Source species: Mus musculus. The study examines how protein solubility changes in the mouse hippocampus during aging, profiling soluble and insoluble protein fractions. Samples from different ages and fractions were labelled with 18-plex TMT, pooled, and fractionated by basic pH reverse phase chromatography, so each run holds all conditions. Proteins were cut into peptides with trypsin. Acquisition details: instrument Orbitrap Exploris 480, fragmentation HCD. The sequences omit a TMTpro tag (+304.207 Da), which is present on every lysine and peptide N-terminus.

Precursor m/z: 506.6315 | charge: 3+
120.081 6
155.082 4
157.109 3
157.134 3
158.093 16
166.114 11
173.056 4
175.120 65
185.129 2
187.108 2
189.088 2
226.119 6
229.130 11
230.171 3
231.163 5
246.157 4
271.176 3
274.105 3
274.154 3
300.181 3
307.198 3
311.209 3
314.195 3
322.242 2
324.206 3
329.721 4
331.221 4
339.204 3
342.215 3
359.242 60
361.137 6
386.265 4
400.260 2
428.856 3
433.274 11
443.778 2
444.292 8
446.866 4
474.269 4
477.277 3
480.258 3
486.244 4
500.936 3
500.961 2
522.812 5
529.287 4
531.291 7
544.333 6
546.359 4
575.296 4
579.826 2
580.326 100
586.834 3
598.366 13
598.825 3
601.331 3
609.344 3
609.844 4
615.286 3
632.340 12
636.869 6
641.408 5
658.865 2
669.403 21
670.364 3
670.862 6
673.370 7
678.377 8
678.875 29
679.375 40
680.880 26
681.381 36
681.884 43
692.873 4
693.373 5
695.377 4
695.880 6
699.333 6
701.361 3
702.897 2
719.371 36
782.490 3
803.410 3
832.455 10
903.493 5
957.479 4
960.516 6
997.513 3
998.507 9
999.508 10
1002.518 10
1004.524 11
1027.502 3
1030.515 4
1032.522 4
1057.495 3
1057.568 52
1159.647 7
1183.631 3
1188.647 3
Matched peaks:
| m/z | ion |
|---|---|
| 155.082 | PG internal |
| 157.109 | y1-H2O |
| 157.134 | AI-CO internal |
| 158.093 | y1-NH3 |
| 173.056 | GD internal |
| 175.120 | y1 |
| 185.129 | AI internal |
| 189.088 | ST internal |
| 226.119 | PGA internal |
| 229.130 | y2-NH3 |
| 231.163 | b1(2+) |
| 246.157 | y2 |
| 271.176 | b2-NH3(2+) |
| 274.105 | TGD internal |
| 339.204 | PGAI internal |
| 342.215 | y3-NH3 |
| 359.242 | y3 |
| 361.137 | STGD internal |
| 400.260 | b5(2+) |
| 443.778 | b6(2+) |
| 474.269 | y4 |
| 500.961 | prec-NH3(3+) |
| 522.812 | b8(2+) |
| 529.287 | y11(2+) |
| 531.291 | y5 |
| 580.326 | b9(2+) |
| 598.366 | b3-NH3 |
| 632.340 | y6 |
| 636.869 | b10(2+) |
| 669.403 | b4-NH3 |
| 701.361 | y7-H2O |
| 719.371 | y7 |
| 782.490 | b5-NH3 |
| 832.455 | y8 |
| 903.493 | y9 |
| 960.516 | y10 |
| 1057.568 | y11 |
| 1159.647 | b9 |
Candidate sequences:
* RPGAISTGDIAR (confidence 99%)
PTMs: only the fixed ones
Protein: Large ribosomal subunit protein uL3m (Mrpl3, Q99N95)
Protein's organism: Mus musculus
Precursor neutral mass: 1516.873 Da